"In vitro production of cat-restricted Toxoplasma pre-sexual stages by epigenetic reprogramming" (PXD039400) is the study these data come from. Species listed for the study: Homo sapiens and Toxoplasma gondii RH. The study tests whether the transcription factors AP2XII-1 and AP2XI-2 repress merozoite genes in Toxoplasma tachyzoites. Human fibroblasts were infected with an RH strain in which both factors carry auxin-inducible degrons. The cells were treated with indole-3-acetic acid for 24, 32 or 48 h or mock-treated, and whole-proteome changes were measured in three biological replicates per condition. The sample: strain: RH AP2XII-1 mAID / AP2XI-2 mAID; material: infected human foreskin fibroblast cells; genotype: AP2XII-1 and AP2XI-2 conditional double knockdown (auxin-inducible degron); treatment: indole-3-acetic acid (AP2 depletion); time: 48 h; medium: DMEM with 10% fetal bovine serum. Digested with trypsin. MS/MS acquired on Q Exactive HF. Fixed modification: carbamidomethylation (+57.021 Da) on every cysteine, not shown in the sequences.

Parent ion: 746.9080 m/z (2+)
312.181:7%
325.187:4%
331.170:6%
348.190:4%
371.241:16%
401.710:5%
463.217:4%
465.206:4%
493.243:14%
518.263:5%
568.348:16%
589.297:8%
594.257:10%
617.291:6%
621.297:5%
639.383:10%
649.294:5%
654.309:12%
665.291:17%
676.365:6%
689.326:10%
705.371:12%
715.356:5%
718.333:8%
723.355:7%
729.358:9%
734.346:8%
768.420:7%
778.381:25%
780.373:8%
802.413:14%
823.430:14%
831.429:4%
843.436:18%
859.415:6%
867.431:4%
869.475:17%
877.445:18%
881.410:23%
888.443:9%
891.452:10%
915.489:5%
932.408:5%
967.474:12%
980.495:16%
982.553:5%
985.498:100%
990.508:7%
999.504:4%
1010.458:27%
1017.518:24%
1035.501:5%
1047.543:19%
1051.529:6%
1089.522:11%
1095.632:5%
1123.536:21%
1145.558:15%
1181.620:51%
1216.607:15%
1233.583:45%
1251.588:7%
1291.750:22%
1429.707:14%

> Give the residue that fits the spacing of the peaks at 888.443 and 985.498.
Observed difference: 97.055. Matching residue: proline (P). Residue mass: 97.053.

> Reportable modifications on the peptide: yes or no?
Modifications to report: none.

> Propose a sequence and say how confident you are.
TPLPVPGLEAADQGK (prob. 0.99)

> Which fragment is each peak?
{"y10^2": 493.243, "y5": 518.263, "y6": 589.297, "y7": 718.333, "y8": 831.429, "y9": 888.443, "y10-18": 967.474, "y10": 985.498, "y12": 1181.620}
Probable second peptide in the scan: LSNEGLVLAMDGSGK, charge 2, m/z 745.88; its peaks: y4 348.190, y5 463.217, y6 594.257, y7 665.291, y8 778.381, y9 877.445